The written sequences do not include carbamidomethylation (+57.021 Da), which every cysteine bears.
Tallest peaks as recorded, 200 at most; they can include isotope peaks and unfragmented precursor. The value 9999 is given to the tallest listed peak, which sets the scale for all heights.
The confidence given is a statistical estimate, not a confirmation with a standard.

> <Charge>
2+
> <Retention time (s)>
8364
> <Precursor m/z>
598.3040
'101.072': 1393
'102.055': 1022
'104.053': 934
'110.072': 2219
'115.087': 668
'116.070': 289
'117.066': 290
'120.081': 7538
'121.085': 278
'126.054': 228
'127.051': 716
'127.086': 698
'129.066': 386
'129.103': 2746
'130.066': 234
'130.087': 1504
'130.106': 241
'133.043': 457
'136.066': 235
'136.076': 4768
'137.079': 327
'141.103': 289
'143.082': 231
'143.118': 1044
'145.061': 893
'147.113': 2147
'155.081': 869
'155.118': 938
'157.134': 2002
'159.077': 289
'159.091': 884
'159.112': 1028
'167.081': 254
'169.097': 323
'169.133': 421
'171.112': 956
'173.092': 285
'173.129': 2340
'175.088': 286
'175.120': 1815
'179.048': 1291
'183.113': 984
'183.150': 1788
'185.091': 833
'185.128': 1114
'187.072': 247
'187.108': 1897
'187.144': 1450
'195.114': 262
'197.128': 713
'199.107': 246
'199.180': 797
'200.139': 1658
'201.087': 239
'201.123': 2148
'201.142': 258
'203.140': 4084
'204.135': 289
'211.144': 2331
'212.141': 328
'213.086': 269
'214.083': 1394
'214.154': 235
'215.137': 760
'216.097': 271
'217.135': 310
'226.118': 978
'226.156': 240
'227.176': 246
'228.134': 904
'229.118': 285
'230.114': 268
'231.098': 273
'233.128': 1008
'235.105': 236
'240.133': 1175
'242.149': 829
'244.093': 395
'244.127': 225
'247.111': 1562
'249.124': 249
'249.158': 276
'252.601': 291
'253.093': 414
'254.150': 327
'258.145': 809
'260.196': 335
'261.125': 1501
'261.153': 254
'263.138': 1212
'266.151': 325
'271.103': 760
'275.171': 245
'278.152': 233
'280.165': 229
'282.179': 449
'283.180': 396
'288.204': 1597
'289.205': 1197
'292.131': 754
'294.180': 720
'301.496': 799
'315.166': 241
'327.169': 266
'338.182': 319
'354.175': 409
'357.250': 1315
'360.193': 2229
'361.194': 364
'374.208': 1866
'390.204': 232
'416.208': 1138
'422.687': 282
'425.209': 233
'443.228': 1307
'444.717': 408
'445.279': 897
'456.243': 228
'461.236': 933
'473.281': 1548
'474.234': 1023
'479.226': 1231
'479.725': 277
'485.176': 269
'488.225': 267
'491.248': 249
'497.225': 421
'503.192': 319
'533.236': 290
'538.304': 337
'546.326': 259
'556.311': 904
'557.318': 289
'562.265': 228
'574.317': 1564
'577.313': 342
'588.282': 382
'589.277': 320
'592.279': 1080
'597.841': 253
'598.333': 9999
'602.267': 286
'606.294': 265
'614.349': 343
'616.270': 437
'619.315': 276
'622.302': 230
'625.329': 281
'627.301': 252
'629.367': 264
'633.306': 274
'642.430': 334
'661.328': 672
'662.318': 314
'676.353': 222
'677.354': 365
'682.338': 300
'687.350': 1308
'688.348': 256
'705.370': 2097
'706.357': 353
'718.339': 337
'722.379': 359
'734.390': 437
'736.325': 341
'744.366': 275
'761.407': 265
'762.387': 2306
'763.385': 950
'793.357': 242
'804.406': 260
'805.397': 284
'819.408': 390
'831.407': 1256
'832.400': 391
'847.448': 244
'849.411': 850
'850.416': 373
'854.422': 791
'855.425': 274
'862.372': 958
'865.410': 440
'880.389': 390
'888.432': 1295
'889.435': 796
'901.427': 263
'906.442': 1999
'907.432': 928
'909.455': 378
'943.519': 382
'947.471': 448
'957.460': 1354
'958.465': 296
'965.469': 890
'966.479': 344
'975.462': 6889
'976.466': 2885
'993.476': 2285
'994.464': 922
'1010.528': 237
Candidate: LPYVTMGSGSLA
Match confidence: near certain, 98%
Molecular formula: C53H86N12O17S; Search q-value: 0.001; Precursor neutral mass: 1194.593 Da; Cleavage: one end was not made by the enzyme
What each peak is: y2+ at 203.140; y6+ at 491.248; b2+ at 211.144; b3+ at 374.208; b4+ at 473.281; b6+ at 705.370; b7+ at 762.387; b8+ at 849.411; b9+ at 906.442; b10+ at 993.476; y2-H2O+ at 185.128; b5-H2O+ at 556.311; b6-H2O+ at 687.350; b8-H2O+ at 831.407; b9-H2O+ at 888.432; b10-H2O+ at 975.462; a2+ at 183.150; a4+ at 445.279; a7+ at 734.390; int GSL-H2O at 240.133; int GSL at 258.145; int PYV at 360.193; int PYVTM at 592.279; imm(M) at 104.053; imm(Y) at 136.076; imm(Y) isotope at 137.079; int PYV isotope at 361.194; b5-H2O+ isotope at 557.318; b6-H2O+ isotope at 688.348; b7+ isotope at 763.385; b8+ isotope at 850.416; b9-H2O+ isotope at 889.435; b10-H2O+ isotope at 976.466

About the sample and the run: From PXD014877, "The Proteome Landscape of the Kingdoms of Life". Recorded for this sample: organism: Gallus gallus; fraction: high-pH fraction 7. The peptides result from digestion with trypsin. How were the spectra acquired? On Q Exactive, using HCD.